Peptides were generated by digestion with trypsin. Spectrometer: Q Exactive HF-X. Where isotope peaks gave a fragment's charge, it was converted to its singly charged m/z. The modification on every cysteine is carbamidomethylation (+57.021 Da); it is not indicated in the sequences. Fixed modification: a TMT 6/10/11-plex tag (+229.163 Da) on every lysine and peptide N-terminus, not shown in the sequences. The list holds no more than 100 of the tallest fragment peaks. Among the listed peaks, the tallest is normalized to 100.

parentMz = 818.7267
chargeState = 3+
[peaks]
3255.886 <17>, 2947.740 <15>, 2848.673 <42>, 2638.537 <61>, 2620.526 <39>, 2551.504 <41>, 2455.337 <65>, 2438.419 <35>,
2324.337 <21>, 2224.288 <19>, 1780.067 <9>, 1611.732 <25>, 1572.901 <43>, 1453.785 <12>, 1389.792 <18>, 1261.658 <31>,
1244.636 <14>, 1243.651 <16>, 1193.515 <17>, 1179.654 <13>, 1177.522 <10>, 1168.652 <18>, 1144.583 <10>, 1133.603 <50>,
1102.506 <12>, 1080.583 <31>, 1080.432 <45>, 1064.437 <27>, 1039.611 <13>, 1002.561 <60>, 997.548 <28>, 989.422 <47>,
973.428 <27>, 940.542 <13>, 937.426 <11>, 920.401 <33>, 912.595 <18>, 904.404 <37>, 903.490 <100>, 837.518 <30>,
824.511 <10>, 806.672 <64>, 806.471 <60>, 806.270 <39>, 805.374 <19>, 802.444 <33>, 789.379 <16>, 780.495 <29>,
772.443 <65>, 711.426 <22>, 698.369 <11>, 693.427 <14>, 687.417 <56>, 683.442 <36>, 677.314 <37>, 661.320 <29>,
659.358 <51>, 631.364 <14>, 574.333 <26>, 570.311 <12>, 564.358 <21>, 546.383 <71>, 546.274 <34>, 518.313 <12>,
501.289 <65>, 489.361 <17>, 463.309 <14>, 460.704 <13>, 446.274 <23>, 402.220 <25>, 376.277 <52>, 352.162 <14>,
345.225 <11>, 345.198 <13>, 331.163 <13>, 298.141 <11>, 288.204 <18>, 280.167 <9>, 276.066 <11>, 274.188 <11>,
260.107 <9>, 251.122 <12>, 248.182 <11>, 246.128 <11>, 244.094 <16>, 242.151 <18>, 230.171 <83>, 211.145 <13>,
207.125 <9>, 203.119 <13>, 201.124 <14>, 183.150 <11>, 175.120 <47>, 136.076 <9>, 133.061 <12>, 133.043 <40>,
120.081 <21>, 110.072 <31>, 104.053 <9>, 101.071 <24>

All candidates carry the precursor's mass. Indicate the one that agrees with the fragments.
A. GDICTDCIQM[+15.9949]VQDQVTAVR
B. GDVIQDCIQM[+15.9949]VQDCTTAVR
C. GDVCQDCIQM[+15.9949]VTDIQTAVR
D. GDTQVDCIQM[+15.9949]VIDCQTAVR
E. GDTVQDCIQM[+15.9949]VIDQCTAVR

C (GDVCQDCIQM[+15.9949]VTDIQTAVR). Compare the matched b and y ions: 5 for A, 6 for B, 16 for C, 7 for D and 6 for E.

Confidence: near certain
Interpreted peaks: [(101.071, "immonium Q"), (104.053, "immonium M"), (133.043, "immonium C(cam)"), (175.120, "y1"), (230.171, "tag ion"), (274.188, "y2"), (345.225, "y3"), (402.220, "b2"), (446.274, "y4"), (501.289, "b3"), (574.333, "y5"), (661.320, "b4"), (687.417, "y6"), (789.379, "b5"), (802.444, "y7"), (903.490, "y8"), (904.404, "b6"), (1002.561, "y9"), (1064.437, "b7"), (1177.522, "b8")]